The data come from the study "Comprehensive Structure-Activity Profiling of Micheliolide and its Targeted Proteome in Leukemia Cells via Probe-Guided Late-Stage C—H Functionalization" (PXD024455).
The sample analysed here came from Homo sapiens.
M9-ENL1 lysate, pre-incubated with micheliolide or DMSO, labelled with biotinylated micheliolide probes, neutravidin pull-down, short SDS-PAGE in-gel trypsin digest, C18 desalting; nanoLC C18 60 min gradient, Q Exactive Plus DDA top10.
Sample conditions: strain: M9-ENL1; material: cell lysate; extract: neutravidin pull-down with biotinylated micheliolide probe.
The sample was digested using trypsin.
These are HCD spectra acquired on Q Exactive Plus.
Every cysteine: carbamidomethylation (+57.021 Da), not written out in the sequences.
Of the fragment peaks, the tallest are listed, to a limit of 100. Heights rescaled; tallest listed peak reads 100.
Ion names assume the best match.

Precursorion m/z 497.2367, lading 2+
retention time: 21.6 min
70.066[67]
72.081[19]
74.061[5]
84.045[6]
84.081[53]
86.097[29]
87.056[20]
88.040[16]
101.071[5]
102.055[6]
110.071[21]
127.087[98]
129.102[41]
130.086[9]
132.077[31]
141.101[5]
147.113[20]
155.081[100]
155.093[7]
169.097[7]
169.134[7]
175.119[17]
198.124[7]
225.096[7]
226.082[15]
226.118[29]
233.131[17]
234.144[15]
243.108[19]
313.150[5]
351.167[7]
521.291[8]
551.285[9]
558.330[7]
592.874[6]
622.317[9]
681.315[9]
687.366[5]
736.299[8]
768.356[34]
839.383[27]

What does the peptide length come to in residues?
The peptide has 10 residues.

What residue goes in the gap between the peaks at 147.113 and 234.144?
The gap equals 87.031 and corresponds to serine (S), which has a residue mass of 87.032.

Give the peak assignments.
immonium P 70.07
immonium K-NH3 84.08
immonium L/I 86.10
a2 127.09
y1-H2O 129.10
y1-NH3 130.09
internal-PA-CO 141.10
y1 147.11
b2 155.08
internal-PA 169.10
a3 198.12
b3 226.12
y2 234.14
b4 313.15
y5 521.29
y7 768.36

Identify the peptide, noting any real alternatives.
* GPASCSSLSK (firm)

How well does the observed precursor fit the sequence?
Using the theoretical m/z of 497.2371, one obtains an error of -0.9 ppm.

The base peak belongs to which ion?
m/z 155.081: b2, the first 2 residues (GP), charge 1+.